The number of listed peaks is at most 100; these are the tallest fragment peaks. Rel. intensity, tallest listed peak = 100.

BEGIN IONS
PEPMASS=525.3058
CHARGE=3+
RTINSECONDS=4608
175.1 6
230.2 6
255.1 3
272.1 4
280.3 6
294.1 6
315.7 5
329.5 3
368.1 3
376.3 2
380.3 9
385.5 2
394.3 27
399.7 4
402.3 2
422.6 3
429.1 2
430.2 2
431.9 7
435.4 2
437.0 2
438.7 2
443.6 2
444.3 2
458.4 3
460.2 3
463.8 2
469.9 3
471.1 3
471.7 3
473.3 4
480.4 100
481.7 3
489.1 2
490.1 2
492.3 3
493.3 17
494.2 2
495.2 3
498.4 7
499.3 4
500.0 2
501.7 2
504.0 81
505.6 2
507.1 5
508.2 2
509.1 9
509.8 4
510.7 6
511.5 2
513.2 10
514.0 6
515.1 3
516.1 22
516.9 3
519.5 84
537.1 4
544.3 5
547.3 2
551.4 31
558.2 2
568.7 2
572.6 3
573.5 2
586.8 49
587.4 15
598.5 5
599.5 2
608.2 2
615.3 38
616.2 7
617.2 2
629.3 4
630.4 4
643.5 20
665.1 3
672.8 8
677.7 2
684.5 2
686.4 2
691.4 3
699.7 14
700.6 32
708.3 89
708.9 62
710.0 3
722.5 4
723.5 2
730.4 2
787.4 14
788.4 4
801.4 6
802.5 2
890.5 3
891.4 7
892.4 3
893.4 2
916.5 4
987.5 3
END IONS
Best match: (+229.16)-K(+229.16)AEGDAAALNR (99%)
PTMs: a TMT 6/10/11-plex tag on the N-terminus and a TMT 6/10/11-plex tag on K1
Chemical formula: C61[13C]8H118N18[15N]2O21
Monoisotopic mass: 1572.8989 Da
Precursor error: -2.1 ppm
Share of listed intensity explained: 47%
Species: Rattus norvegicus
Precursor neutral mass: 1572.896 Da
Cleavage: one end was not made by the enzyme
Fragment annotation: 175.1: y1 | 394.3: y8^2 or b3^2 | 402.3: y3 | 473.3: y4 | 480.4: b5^2 | 516.1: b6^2 | 519.5: p-18^3 | 544.3: y5 | 551.4: b7^2 | 586.8: b8^2 | 587.4: b1 | 615.3: y6 | 616.2: y6 isotope | 643.5: b9^2 | 700.6: b10^2 | 730.4: y7 | 787.4: y8 or b3 | 916.5: y9 | 987.5: y10

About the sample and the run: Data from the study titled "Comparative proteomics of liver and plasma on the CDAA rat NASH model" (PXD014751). Sampled organism(s): Rattus norvegicus. Recorded for this sample: strain: Han Wistar (RjHan:WI); time: 12 weeks on diet; diet: CDAA and CSAA animals mixed in one TMT plex. Proteins were digested with trypsin. Data were collected with CID fragmentation on Orbitrap Fusion Lumos. Fragment tolerance: 0.5 m/z.